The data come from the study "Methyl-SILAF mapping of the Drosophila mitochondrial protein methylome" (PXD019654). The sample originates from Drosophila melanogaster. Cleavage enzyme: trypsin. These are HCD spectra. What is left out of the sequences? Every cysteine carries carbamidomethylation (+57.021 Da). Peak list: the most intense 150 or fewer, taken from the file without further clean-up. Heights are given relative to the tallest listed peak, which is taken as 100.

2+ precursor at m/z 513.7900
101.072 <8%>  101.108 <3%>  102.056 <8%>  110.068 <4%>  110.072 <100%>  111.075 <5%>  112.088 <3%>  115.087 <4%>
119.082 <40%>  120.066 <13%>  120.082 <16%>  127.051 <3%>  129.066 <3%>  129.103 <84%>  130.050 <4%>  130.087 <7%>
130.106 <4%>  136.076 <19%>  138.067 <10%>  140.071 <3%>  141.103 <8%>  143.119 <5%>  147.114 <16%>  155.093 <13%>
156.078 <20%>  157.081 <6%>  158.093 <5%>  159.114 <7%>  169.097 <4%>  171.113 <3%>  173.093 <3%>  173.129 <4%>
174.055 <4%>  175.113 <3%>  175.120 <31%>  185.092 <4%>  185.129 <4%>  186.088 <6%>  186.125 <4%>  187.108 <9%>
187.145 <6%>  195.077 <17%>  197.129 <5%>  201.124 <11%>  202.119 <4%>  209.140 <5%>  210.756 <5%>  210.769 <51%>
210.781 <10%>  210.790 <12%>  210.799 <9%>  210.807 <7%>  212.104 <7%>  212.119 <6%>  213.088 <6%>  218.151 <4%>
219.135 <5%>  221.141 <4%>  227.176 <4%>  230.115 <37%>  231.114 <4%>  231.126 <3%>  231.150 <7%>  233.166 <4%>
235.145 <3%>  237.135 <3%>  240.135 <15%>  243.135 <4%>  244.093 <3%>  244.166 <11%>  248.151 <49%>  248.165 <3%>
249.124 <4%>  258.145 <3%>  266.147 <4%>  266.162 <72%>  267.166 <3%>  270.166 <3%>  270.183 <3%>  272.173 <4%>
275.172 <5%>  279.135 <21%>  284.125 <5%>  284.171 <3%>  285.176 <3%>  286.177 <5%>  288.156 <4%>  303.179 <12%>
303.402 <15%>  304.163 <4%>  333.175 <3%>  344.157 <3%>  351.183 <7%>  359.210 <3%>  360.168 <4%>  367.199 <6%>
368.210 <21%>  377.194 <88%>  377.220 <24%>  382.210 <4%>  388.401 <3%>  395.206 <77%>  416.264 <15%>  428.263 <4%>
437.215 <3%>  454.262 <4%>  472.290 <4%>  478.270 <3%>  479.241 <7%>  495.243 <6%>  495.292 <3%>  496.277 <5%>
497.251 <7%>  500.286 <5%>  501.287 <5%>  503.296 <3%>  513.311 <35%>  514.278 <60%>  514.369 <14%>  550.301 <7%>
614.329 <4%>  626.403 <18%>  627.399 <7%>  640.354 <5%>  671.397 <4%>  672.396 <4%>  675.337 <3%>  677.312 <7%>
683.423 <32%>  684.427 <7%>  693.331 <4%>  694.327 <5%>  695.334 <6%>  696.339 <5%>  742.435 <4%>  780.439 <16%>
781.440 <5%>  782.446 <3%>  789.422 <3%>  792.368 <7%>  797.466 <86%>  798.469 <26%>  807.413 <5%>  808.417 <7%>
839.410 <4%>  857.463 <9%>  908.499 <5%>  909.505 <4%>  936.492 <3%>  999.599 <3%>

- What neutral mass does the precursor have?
  It comes to 1025.565 Da, via (m/z − 1.00728) × 2.

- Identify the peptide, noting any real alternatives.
  TQNGPLLQR
Assignment confidence: almost certain

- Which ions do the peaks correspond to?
  101.072 → Q immonium
112.088 → R-NH3 immonium
158.093 → y1-NH3
175.120 → y1
202.119 → a2
212.104 → b2-H2O
213.088 → b2-NH3
230.115 → b2
303.179 → y2
344.157 → b3
416.264 → y3
626.403 → y5
683.423 → y6
684.427 → y6 isotope
780.439 → y7-NH3
781.440 → y7-NH3 isotope
782.446 → y7-NH3 2nd isotope
797.466 → y7
798.469 → y7 isotope
908.499 → y8-NH3
909.505 → y8-NH3 isotope

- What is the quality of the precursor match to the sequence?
  Taking 513.7882 as the calculated m/z, the error equals +3.6 ppm.